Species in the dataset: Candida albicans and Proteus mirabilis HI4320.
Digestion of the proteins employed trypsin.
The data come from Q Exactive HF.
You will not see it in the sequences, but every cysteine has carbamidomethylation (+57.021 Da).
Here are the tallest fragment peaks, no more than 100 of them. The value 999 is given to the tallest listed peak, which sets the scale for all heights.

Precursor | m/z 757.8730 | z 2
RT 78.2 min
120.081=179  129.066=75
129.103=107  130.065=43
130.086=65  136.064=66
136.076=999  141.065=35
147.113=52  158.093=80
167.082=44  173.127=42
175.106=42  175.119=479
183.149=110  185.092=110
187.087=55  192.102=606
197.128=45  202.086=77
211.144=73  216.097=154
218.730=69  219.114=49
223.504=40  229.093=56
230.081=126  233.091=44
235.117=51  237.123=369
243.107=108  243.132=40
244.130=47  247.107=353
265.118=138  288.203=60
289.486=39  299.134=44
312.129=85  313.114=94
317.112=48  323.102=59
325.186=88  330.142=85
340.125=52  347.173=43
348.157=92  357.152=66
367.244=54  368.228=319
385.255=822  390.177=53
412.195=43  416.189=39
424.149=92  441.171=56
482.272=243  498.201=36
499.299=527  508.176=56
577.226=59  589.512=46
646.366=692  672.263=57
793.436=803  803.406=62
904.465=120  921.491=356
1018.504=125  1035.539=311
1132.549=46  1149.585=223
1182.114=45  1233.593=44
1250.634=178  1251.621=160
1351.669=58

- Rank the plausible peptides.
  YTTNNQFFNPIR
Estimated probability: 99%

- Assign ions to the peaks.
  175.12: y1+
288.20: y2+
385.26: y3+
499.30: y4+
646.37: y5+
793.44: y6+
921.49: y7+
1035.54: y8+
1149.59: y9+
1250.63: y10+
1351.67: y11+
265.12: b2+
158.09: y1-NH3+
367.24: y3-H2O+
368.23: y3-NH3+
482.27: y4-NH3+
904.47: y7-NH3+
1018.50: y8-NH3+
1132.55: y9-NH3+
1233.59: y10-NH3+
247.11: b2-H2O+
348.16: b3-H2O+
577.23: b5-NH3+
237.12: a2+
183.15: PI-CO internal
211.14: PI internal
216.10: TN internal
229.09: NN internal
243.11: NQ internal
312.13: TNN-H2O internal
325.19: NPI internal
330.14: TNN internal
357.15: NNQ internal
390.18: NQF internal
120.08: Imm-F
136.08: Imm-Y

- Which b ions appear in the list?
  b2.